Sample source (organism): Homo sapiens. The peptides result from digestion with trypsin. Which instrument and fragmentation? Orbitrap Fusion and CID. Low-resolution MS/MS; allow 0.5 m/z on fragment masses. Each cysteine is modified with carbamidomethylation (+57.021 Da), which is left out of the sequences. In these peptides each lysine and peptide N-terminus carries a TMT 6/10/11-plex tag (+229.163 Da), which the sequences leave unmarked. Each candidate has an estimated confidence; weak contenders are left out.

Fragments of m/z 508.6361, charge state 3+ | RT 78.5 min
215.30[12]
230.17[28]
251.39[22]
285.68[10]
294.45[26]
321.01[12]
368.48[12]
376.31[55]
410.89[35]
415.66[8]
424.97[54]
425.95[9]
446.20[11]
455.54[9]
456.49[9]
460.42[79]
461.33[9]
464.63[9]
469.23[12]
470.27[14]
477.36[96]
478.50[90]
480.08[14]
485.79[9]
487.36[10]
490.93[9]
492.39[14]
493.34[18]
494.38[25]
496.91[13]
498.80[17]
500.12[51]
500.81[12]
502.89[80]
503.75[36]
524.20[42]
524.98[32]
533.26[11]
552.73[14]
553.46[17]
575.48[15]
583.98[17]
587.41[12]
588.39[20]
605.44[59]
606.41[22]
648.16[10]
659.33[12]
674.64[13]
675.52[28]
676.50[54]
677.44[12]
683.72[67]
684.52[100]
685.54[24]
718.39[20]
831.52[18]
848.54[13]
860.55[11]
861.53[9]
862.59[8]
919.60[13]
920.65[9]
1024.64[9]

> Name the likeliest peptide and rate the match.
RDSFLAQTK
Probability correct: 0.99
Next best: none

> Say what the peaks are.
[(477.36, "y2"), (502.89, "p-H2O 3+"), (460.42, "b6 2+"), (605.44, "y3"), (376.31, "y1"), (676.50, "y4"), (424.97, "b5 2+"), (524.20, "b7 2+"), (606.41, "y3 isotope"), (251.39, "b2 2+"), (588.39, "b3"), (919.60, "b6"), (848.54, "b5"), (368.48, "b4 2+"), (587.41, "y3-H2O"), (677.44, "y4 isotope"), (920.65, "b6 isotope")]

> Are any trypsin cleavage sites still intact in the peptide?
missed=1; after R1.

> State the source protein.
Telomere-associated protein RIF1 (RIF1, Q5UIP0), residues 1006 to 1014.